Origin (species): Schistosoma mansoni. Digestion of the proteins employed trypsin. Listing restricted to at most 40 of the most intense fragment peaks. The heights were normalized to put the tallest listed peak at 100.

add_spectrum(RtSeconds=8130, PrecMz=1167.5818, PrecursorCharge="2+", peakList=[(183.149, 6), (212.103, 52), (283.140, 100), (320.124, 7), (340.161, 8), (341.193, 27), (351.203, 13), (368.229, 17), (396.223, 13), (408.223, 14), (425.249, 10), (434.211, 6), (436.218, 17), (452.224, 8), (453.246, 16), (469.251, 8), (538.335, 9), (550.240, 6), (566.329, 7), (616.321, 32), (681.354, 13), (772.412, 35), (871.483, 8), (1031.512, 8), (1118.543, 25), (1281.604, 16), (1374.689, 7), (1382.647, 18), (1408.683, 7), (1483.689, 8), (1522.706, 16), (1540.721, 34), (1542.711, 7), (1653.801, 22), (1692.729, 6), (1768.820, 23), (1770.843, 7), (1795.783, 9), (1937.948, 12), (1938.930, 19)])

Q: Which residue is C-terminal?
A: The residue is lysine (K).

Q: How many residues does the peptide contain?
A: Residues: 22.

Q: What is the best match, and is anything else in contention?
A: PNAIGIDLGTTYSC(+57.02)VGVFQHGK, 0.99

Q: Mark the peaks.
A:
- 212.103: b2
- 283.140: b3
- 341.193: y3
- 368.229: a4
- 396.223: b4
- 425.249: a5
- 436.218: b5-NH3
- 452.224: y4-NH3
- 453.246: b5
- 469.251: y4
- 538.335: a6
- 566.329: b6
- 616.321: y5
- 681.354: b7
- 772.412: y7
- 871.483: y8
- 1031.512: y9
- 1118.543: y10
- 1281.604: y11
- 1382.647: y12
- 1483.689: y13
- 1522.706: y14-H2O
- 1540.721: y14
- 1653.801: y15
- 1768.820: y16
- 1938.930: y18

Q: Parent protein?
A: Heat shock 70 kDa protein homolog (P08418), residues 2 to 23; the same sequence is also encoded elsewhere (other genes: 3).